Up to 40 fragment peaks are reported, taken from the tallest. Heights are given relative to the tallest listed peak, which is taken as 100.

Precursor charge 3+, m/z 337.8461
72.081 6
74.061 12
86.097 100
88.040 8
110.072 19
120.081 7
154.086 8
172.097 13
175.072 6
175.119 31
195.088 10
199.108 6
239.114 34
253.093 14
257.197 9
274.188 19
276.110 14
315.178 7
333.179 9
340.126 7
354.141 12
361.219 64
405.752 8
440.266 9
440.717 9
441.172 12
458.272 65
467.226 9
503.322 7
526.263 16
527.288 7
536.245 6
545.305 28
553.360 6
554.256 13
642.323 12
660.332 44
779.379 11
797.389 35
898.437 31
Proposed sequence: LTHDSPSVR (confidence 99%)
Mods: none | Chemical formula: C42H70N14O15 | Error: +1.9 ppm | Share of listed intensity explained: 85% | Bonds covered: 8 of 8 | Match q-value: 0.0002 | Organism: Homo sapiens | Neutral mass: 1010.516 Da | Residues whose order the peaks leave open: none
Fragment assignments: 175.119: y1+; 274.188: y2+; 361.219: y3+; 458.272: y4+; 545.305: y5+; 660.332: y6+; 797.389: y7+; 898.437: y8+; 467.226: b4+; 554.256: b5+; 440.266: y4-H2O+; 527.288: y5-H2O+; 642.323: y6-H2O+; 779.379: y7-H2O+; 440.717: y8-H2O++; 536.245: b5-H2O+; 526.263: a5+; 239.114: int. TH; 253.093: int. HD; 340.126: int. HDS; 354.141: int. THD; 441.172: int. THDS; 72.081: imm V; 74.061: imm T; 86.097: imm L/I; 88.040: imm D; 110.072: imm H

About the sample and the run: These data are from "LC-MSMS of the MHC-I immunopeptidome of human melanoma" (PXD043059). The sample analysed here came from Homo sapiens. Conditions of this sample: extract: MHC class I immunoprecipitated peptides. No enzymatic digestion preceded the measurement of these peptides. Acquired on orbitrap.